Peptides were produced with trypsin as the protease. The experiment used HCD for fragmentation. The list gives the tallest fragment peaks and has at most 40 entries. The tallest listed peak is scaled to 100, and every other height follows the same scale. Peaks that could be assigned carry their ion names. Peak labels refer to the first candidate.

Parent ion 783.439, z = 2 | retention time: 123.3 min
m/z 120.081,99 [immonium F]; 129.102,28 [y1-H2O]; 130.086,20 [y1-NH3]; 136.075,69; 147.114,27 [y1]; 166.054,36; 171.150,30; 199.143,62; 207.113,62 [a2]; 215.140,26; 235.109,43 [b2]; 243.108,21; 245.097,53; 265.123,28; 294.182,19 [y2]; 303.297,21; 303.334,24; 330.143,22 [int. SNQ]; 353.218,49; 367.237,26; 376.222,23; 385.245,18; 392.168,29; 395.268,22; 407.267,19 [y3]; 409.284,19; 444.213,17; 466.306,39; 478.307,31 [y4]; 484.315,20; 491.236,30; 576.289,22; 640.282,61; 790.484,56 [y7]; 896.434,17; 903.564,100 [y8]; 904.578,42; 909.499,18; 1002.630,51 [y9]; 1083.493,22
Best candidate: SFSNQVLAQIALFK
Confidence: 99%
Other candidates: none found
PTMs: none
Elemental formula: C73H116N18O20
Monoisotopic mass: 1564.8613 Da
Intensity explained: 41%
Cleavages seen: 8 of 13
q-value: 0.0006
Termini: one end was not made by the enzyme